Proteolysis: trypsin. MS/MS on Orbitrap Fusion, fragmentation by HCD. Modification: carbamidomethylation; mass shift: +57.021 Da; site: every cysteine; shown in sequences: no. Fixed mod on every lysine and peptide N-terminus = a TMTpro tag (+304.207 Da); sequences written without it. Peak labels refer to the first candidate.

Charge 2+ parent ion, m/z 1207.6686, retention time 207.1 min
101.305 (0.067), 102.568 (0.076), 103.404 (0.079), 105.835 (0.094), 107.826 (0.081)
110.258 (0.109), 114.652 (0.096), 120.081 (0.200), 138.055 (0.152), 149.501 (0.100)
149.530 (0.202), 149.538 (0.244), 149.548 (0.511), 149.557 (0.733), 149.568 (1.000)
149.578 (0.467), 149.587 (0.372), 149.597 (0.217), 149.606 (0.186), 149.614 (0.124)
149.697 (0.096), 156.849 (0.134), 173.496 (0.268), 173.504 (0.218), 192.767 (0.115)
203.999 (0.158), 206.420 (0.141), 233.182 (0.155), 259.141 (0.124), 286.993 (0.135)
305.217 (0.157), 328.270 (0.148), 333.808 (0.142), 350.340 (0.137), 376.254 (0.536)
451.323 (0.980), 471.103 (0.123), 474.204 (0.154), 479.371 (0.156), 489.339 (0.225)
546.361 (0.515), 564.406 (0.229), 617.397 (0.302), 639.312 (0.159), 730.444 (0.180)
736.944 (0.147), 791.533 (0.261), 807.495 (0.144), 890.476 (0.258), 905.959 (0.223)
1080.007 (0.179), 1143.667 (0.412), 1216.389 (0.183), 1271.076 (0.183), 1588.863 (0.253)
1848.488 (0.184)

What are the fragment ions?
mz,ion
451.323,y1
564.406,y2
791.533,y4
376.254,b1
489.339,b2
546.361,b3
730.444,b5
890.476,b6
305.217,whole tag

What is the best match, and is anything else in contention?
1. ALGPSCPSSEVYANLIK, 99%

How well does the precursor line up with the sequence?
The calculated m/z equals 1207.6659; accordingly, the error equals +2.2 ppm.

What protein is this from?
2'-5'-oligoadenylate synthase-like protein 1 (Oasl1, Q8VI94), residues 159 to 175.

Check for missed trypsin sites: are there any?
There are none.